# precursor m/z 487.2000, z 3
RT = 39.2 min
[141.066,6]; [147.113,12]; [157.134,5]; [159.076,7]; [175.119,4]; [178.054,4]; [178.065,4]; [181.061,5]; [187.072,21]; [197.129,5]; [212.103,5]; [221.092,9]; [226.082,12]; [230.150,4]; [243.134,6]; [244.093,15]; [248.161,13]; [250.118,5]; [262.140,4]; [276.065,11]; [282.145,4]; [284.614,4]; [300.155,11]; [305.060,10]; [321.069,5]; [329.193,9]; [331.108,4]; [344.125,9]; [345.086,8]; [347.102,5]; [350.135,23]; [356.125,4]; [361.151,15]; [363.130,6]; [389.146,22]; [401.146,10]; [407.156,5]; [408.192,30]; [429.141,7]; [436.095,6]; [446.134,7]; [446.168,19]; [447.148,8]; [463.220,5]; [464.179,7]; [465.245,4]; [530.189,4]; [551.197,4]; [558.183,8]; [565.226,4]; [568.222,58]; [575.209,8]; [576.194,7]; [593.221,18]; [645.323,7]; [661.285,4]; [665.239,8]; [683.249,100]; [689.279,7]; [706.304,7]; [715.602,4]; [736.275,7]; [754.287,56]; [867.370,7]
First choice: ENYGELADC[Carbamidomethyl]C[Carbamidomethyl]TK (firm)
Mods: carbamidomethylation on C9 and carbamidomethylation on C10
Mass error: +1.8 ppm
Matched intensity: 77%
Backbone bonds with an ion: 10 of 11
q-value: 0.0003
Organism: Mus musculus
Observed mass: 1458.578 Da
Order taken from the database: E1-N2
Assigned peaks: y1 at 147.113; GE-CO internal at 159.076; GE internal at 187.072; YG internal at 221.092; b2-H2O at 226.082; y2-H2O at 230.150; EL internal at 243.134; b2 at 244.093; y2 at 248.161; DC[Carbamidomethyl] internal at 276.065; GEL-H2O internal at 282.145; y4(2+) at 284.614; GEL internal at 300.155; C[Carbamidomethyl]C[Carbamidomethyl] internal at 321.069; ADC[Carbamidomethyl] internal at 347.102; YGE internal at 350.135; b3-H2O at 389.146; b3 at 407.156; y3 at 408.192; DC[Carbamidomethyl]C[Carbamidomethyl] internal at 436.095; b4-H2O at 446.168; b4-NH3 at 447.148; YGEL internal at 463.220; b4 at 464.179; y4-NH3 at 551.197; a5 at 565.226; y4 at 568.222; b5-H2O at 575.209; b5-NH3 at 576.194; b5 at 593.221; y5-H2O at 665.239; y5 at 683.249; b6-NH3 at 689.279; b6 at 706.304; y6-H2O at 736.275; y6 at 754.287; y7 at 867.370

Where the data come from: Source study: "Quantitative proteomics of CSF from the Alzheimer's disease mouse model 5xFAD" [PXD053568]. Origin (species): Mus musculus. Experimental condition: material: cerebrospinal fluid. The peptides come from proteins digested with trypsin. The measurements used Q Exactive HF as the mass spectrometer and HCD for fragmentation.